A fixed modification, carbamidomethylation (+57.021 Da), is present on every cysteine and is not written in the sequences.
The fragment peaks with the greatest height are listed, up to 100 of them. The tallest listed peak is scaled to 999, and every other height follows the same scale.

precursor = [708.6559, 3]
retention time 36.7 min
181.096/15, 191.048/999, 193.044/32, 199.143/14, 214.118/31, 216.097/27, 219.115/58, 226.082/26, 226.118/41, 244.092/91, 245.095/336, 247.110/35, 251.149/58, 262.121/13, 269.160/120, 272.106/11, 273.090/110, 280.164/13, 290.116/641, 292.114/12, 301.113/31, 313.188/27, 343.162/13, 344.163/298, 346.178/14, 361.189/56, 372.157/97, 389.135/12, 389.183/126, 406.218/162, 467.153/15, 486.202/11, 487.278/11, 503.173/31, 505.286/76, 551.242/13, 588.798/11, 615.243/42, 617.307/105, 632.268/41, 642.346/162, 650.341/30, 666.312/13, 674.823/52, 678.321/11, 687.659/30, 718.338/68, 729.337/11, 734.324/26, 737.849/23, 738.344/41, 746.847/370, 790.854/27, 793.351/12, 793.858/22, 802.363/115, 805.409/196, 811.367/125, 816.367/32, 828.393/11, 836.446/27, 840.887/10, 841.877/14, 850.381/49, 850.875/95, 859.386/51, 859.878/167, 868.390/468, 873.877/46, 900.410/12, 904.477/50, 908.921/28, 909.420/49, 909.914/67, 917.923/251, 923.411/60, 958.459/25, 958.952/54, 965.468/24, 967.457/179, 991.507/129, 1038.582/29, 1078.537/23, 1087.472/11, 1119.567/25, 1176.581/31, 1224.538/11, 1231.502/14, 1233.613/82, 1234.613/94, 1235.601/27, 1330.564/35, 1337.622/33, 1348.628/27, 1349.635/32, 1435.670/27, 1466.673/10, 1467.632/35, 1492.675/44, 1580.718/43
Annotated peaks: 269.160 is y2 +LH | 406.218 is y3 +H | 505.286 is y4 +V | 642.346 is y5 +H | 805.409 is y6 +Y | 904.477 is y7 +V | 991.507 is y8 +S | 1119.567 is y9 +Q | 1176.581 is y10 +G | 588.798 is y10(2+) | 1233.613 is y11 +G | 617.307 is y11(2+) | 1348.628 is y12 +D | 674.823 is y12(2+) | 1435.670 is y13 +S | 718.338 is y13(2+) | 1492.675 is y14 +G | 746.847 is y14(2+) | 811.367 is y15(2+) +E | 868.390 is y16(2+) +N | 917.923 is y17(2+) +V | 967.457 is y18(2+) +V | 191.048 is b1 +(carb)-M(ox) | 290.116 is b2 +V | 389.183 is b3 +V | 632.268 is b5 +NE | 859.878 is b16(2+) | 251.149 is y2-H2O | 487.278 is y4-H2O | 666.312 is y12-NH3(2+) | 737.849 is y14-H2O(2+) | 802.363 is y15-H2O(2+) | 859.386 is y16-H2O(2+) | 908.921 is y17-H2O(2+) | 958.459 is y18-H2O(2+) | 958.952 is y18-NH3(2+) | 226.118 is b2-CH4SO | 272.106 is b2-H2O | 486.202 is b4-NH3 | 615.243 is b5-NH3 | 850.875 is b16-H2O(2+) | 262.121 is a2 | 361.189 is a3 | 199.143 is internal VV | 214.118 is internal VN | 216.097 is internal QS | 226.082 is internal NE-H2O | 244.092 is internal NE | 301.113 is internal NEG | 313.188 is internal VVN | 343.162 is internal VNE | 909.420 is y17-H2O(2+) M+1 | 909.914 is y17-H2O(2+) M+2 | 1234.613 is y11 M+1 | 1349.635 is y12 M+1
Sequences that fit:
  (carb)-M(ox)VVNEGSDGGQSVYHVHLH [99%]
Modifications: carbamylation on the N-terminus and oxidation on M1
Chemical formula: C89H134N28O31S
Calculated mass: 2122.9491 Da
Precursor error: -1.5 ppm
Explained intensity: 76%
Taxon: Homo sapiens
Precursor neutral mass: 2122.946 Da
Order not shown by the fragments: L18-H19

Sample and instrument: The sample originates from Homo sapiens. Recorded for this sample: strain: BT-474; material: cultured breast cancer cells; extract: full proteome, hydrophilic strong anion exchange fractionation; fraction: 19. Acquired with HCD fragmentation.